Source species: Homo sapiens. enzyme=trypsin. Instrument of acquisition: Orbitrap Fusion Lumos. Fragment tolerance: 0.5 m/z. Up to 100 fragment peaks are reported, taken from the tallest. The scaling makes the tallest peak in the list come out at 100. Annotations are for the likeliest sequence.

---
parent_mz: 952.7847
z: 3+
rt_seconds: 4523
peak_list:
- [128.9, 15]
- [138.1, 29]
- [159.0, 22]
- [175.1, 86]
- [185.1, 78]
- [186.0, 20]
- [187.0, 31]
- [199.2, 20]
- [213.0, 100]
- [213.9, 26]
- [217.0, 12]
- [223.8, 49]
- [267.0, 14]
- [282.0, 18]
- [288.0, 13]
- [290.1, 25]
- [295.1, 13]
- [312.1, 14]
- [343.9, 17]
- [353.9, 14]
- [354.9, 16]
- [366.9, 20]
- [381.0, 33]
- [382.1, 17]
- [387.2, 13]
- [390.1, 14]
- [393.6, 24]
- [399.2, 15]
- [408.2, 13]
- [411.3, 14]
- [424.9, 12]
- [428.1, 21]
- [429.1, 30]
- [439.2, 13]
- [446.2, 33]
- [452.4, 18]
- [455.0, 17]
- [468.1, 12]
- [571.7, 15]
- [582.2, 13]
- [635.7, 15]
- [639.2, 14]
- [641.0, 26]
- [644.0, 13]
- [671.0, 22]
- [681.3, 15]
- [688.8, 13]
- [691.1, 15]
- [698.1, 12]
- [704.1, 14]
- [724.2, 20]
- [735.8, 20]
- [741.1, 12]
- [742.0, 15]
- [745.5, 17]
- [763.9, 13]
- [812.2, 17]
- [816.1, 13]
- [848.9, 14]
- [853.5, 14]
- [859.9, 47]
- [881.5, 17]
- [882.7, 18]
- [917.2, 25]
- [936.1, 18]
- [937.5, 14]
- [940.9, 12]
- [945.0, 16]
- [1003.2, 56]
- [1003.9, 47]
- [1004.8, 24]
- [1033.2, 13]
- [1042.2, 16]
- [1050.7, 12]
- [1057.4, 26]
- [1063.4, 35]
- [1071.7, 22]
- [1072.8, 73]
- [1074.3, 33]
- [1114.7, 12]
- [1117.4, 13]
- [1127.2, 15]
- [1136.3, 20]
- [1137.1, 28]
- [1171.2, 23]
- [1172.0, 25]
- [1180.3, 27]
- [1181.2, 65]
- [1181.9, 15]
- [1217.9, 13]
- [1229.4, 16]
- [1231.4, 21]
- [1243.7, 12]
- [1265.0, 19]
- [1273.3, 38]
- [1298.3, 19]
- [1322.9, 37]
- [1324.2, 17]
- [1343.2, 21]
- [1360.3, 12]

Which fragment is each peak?
175.1: y1, 290.1: y2, 446.2: y3, 223.8: y3++, 1063.4: y9, 859.9: y15++, 1003.2: y17++, 1180.3: y20++, 1273.3: y22++, 1322.9: y23++, 213.0: b2, 312.1: b3, 399.2: b4, 429.1: y3-NH3, 1117.4: y10-NH3, 185.1: a2, 159.0: Imm-W

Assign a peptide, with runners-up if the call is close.
1. VLVSVSEHTWTEQPEAESSQADRDR - 99%

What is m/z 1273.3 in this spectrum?
Ion: y22++. m/z: 1273.3. Corresponds to the last 22 residues (SVSEHTWTEQPEAESSQADRDR), charge 2+.

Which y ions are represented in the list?
y1, y2, y3, y9, y15, y17, y20, y22 and y23.

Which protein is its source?
Ankyrin-1 (ANK1, P16157), residues 1753 to 1777.

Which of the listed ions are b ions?
b2, b3 and b4.